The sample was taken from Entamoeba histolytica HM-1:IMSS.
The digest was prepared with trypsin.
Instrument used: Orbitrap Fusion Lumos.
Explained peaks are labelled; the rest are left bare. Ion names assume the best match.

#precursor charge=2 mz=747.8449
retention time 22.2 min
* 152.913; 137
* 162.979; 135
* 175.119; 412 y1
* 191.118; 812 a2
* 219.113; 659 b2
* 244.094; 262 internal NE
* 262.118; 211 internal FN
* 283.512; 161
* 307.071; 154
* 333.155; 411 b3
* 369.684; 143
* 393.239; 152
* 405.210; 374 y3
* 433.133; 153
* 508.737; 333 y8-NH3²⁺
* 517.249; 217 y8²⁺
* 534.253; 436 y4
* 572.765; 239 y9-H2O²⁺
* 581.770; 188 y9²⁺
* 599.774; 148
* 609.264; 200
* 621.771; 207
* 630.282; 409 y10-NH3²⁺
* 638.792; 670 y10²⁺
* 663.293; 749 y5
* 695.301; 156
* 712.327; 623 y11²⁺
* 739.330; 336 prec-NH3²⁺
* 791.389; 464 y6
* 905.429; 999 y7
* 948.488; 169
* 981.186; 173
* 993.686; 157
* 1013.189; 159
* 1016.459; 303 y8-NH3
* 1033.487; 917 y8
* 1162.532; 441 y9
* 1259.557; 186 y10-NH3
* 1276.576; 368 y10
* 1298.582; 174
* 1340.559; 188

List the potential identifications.
AFNEQNKEETER 0.99